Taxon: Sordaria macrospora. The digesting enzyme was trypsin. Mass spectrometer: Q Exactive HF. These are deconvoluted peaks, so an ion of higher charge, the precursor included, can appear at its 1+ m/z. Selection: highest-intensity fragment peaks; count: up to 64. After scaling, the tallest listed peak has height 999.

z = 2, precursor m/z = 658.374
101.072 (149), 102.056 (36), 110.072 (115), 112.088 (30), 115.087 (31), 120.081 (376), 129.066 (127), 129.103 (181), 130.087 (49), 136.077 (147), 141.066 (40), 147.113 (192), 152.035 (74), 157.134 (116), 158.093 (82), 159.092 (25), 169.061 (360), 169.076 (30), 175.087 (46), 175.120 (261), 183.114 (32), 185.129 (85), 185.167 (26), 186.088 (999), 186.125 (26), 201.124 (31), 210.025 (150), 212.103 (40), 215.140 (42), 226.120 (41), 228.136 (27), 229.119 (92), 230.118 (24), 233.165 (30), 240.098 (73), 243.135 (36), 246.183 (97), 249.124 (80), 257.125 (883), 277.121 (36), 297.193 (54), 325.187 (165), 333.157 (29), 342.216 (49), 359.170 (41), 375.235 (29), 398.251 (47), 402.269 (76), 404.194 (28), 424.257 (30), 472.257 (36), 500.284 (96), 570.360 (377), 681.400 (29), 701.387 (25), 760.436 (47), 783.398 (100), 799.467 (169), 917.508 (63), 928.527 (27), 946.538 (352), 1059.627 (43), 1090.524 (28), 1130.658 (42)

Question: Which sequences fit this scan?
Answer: GQAIFTQPAGVVK
Match confidence: near certain
Alternatives: none in contention

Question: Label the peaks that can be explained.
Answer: [(186.088, "b2+"), (257.125, "b3+"), (570.360, "y6+"), (120.081, "immonium F"), (169.061, "b2-NH3+"), (946.538, "y9+"), (147.113, "y1+"), (129.103, "y1-H2O+"), (799.467, "y8+"), (325.187, "int. PAGV"), (101.072, "immonium Q"), (129.066, "int. AG"), (157.134, "int. AI-CO"), (246.183, "y2+"), (185.129, "int. AI"), (158.093, "a2+"), (249.124, "int. FT"), (402.269, "y4+"), (240.098, "b3-NH3+"), (130.087, "y1-NH3+"), (1059.627, "y10+"), (1130.658, "y11+"), (226.120, "int. QP"), (424.257, "int. PAGVV"), (681.400, "y7-NH3+"), (228.136, "int. AGV"), (928.527, "y9-H2O+")]

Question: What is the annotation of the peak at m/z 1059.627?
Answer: Ion: y10+. m/z: 1059.627. Corresponds to the last 10 residues (IFTQPAGVVK), charge 1+.

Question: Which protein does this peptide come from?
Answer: FAD/NAD(P)-binding domain-containing protein (SMACR_07747, A0A8S8ZJ76), residues 198 to 210.

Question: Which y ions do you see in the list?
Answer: y1, y2, y4, y6, y8, y9, y10 and y11.